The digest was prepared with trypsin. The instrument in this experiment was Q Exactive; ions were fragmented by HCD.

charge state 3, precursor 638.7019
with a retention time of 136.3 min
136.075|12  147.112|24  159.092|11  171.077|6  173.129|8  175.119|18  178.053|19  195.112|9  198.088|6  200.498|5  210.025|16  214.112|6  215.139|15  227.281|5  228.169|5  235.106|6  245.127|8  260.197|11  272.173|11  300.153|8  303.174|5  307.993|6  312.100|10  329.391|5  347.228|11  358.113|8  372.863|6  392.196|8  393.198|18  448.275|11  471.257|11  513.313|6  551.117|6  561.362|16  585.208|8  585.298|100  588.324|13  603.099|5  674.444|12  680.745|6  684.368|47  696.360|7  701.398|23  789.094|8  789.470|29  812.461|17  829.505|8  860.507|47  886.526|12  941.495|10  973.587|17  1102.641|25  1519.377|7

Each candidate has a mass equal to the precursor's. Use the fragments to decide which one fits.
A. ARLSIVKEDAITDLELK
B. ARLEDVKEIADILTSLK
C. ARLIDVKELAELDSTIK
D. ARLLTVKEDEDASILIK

The answer is B, ARLEDVKEIADILTSLK.

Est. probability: 0.99
Explained peaks: 147.11 is y1; 260.20 is y2; 347.23 is y3; 448.28 is y4; 561.36 is y5; 674.44 is y6; 789.47 is y7; 860.51 is y8; 973.59 is y9; 1102.64 is y10; 585.30 is b5; 684.37 is b6; 812.46 is b7; 941.50 is b8; 471.26 is b8^2+; 215.14 is internal LT; 228.17 is internal VK; 300.15 is internal IAD